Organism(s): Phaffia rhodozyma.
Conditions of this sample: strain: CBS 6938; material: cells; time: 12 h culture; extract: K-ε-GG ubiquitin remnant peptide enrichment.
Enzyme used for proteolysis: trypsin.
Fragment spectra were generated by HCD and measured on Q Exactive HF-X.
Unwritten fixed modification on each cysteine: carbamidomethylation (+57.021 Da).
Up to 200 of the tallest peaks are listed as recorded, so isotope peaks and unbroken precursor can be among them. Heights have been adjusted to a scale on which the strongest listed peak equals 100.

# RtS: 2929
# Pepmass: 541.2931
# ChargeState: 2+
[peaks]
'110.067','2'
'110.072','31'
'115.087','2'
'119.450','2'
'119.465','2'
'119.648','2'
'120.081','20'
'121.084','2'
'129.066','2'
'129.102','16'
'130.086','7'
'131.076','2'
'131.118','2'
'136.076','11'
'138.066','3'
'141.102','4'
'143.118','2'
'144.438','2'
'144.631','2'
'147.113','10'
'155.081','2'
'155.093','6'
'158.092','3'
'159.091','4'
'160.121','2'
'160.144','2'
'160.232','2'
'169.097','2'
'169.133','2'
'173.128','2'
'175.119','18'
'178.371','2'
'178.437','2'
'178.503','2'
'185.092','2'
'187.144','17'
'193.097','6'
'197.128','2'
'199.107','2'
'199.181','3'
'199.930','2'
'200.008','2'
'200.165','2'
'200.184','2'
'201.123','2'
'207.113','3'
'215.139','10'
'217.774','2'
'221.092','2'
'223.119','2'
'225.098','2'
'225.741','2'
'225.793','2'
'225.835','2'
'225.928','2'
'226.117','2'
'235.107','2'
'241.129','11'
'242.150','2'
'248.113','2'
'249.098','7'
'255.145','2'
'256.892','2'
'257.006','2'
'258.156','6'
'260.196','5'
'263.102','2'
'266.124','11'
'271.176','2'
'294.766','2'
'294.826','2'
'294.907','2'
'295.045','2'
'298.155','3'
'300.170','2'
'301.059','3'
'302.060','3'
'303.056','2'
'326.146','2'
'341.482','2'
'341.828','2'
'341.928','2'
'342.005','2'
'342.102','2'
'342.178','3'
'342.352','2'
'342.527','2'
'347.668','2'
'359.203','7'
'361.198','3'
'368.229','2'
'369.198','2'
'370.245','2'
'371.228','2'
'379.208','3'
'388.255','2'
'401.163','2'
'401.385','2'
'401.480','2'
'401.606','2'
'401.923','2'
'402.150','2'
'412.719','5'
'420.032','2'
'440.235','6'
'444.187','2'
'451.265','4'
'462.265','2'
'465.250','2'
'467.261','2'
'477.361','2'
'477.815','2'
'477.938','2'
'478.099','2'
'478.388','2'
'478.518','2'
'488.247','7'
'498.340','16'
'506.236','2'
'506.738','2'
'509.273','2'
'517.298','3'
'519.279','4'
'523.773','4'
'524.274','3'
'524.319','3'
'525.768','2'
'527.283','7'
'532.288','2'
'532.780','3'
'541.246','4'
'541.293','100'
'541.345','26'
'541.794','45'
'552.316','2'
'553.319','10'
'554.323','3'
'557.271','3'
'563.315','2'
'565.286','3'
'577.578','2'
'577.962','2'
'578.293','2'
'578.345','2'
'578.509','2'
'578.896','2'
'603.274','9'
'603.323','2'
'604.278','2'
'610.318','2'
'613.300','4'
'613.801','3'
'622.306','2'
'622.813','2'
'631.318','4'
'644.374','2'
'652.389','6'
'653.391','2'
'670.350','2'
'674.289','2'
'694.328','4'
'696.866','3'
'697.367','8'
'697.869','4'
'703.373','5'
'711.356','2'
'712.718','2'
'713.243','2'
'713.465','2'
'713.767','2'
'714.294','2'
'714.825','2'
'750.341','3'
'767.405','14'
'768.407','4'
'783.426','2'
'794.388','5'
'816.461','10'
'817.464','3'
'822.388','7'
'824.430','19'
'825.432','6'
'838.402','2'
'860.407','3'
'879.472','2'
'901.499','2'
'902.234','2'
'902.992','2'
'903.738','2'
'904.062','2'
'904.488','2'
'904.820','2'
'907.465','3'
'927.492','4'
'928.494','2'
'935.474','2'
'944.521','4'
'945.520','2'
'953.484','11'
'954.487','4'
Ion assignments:
110.072,imm. H
129.102,y1-H2O
130.086,y1-NH3
147.113,y1
159.091,imm. W
248.113,b2-H2O
249.098,b2-NH3
260.196,y2
266.124,b2
347.668,b5²⁺
361.198,b3-H2O
370.245,y3-H2O
371.228,y3-NH3
379.208,b3
388.255,y3
444.187,WEQ internal
517.298,y4
532.288,prec-H2O²⁺
532.780,prec-NH3²⁺
541.293,prec²⁺
541.794,prec²⁺ 13C
557.271,QLWE internal
565.286,b4
694.328,b5
703.373,y5
794.388,a6
816.461,y6
817.464,y6 13C
822.388,b6
927.492,y7-NH3
928.494,y7-NH3 13C
935.474,b7
944.521,y7
945.520,y7 13C
Likeliest peptide: HQLWEQIK
ID confidence: 99%
Other candidates: nothing close
Modified residues: none
Elemental formula: C50H76N14O13
Calculated mass: 1080.5716 Da
Explained intensity: 36%
Cleavages seen: 7 of 7
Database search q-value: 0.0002
From protein: Small ribosomal subunit protein mS33 (A0A0F7SVM5)
Position in protein: 75-82
Precursor neutral mass: 1080.572 Da